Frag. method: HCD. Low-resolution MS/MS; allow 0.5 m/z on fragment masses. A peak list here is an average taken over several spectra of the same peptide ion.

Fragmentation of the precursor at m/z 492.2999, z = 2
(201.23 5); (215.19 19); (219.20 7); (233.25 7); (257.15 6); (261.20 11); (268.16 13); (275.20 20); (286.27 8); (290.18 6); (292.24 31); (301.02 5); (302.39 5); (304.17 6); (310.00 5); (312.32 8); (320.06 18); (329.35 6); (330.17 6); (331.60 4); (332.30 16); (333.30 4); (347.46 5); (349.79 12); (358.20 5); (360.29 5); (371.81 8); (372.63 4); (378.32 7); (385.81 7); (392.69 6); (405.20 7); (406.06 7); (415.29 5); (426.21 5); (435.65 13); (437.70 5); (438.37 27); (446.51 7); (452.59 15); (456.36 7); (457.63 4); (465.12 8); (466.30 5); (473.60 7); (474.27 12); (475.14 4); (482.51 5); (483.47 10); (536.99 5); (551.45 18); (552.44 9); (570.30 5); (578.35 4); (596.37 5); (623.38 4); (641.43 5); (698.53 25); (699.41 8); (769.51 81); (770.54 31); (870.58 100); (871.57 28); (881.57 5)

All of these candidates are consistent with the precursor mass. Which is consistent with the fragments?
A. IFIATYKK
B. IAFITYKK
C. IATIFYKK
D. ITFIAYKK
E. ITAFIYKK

ITAFIYKK, labeled E.

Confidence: firm
Marked peaks:
* 215.19 = b2
* 268.16 = b3-H2O
* 275.20 = y2
* 286.27 = b3
* 349.79 = y5++
* 415.29 = b4-H2O
* 438.37 = y3
* 483.47 = parent-H2O++
* 551.45 = y4
* 698.53 = y5
* 699.41 = y5 isotope
* 769.51 = y6
* 770.54 = y6 isotope
* 870.58 = y7
* 871.57 = y7 isotope